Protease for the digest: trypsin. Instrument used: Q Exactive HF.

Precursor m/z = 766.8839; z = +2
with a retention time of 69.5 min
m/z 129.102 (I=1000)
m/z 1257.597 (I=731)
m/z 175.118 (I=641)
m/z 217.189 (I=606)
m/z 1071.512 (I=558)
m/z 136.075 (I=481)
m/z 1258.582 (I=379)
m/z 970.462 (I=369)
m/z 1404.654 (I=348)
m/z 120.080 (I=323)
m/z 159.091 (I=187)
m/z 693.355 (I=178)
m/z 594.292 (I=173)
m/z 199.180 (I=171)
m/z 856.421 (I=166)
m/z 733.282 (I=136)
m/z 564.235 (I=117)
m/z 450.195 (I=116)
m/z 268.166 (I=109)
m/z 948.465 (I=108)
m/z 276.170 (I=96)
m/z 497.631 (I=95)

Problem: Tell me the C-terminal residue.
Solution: It is arginine (R).

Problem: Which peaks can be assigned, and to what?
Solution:
- y1 +R, 175.12
- y5, 594.29
- y6 +V, 693.36
- y7 +Y, 856.42
- y8 +N, 970.46
- y9 +T, 1071.51
- y10 +W, 1257.60
- y11 +F, 1404.65
- b2 +KF, 276.17
- imm(F), 120.08
- imm(Y), 136.08
- imm(W), 159.09

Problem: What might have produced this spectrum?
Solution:
1. KFWTNYVNFTGR	very high

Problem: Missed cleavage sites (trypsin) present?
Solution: Yes; the enzyme missed 1, after K1.